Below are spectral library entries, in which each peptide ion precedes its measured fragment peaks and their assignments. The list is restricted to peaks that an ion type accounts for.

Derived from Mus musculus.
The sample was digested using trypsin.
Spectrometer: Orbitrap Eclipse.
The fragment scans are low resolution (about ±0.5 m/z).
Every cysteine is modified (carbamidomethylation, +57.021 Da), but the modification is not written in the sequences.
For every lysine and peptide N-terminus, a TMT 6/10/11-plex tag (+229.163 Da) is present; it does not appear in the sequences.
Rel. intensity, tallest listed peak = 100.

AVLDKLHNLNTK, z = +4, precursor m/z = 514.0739
818.5 -> I=6.8 <y(5)>
801.5 -> I=3.4 <y(5)-NH3>
705.6 -> I=2.8 <y(4) M+1>
704.5 -> I=9.6 <y(4)>
675.6 -> I=6.1 <b(8)^2>
628.4 -> I=17.6 <b(4)>
618.5 -> I=18.2 <b(7)^2>
591.4 -> I=27.3 <y(3)>
574.4 -> I=8.4 <y(3)-NH3>
550.1 -> I=100.0 <b(6)^2>
493.6 -> I=58.3 <b(5)^2>
488.4 -> I=8.3 <b(9)^3>
477.3 -> I=18.1 <y(2)>
450.7 -> I=46.3 <b(8)^3>
412.7 -> I=13.5 <b(7)^3>
400.4 -> I=6.0 <b(2)>
376.3 -> I=16.7 <y(1)>
Estimated probability: 0.99

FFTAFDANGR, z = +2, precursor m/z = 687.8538
1200.6 -> I=10.3 <b(9)>
1143.5 -> I=6.2 <b(8)>
1029.6 -> I=10.9 <b(7)>
999.4 -> I=5.7 <y(9) M+1>
998.5 -> I=35.5 <y(9)>
959.4 -> I=9.4 <b(6) M+1>
958.5 -> I=65.9 <b(6)>
851.4 -> I=19.6 <y(8)>
843.5 -> I=12.5 <b(5)>
750.4 -> I=10.3 <y(7)>
696.4 -> I=37.3 <b(4)>
625.4 -> I=25.0 <b(3)>
607.3 -> I=6.0 <b(3)-H2O>
532.3 -> I=5.4 <y(5)>
524.4 -> I=21.8 <b(2)>
496.4 -> I=10.6 <a(2)>
418.3 -> I=7.4 <y(4) M+1>
417.2 -> I=100.0 <y(4)>
400.3 -> I=6.9 <y(4)-NH3>
377.3 -> I=42.5 <b(1)>
349.3 -> I=26.7 <a(1)>
329.2 -> I=12.0 <y(3)-NH3>
232.3 -> I=7.0 <y(2)>
215.2 -> I=9.1 <y(2)-NH3>
Estimated probability: 0.99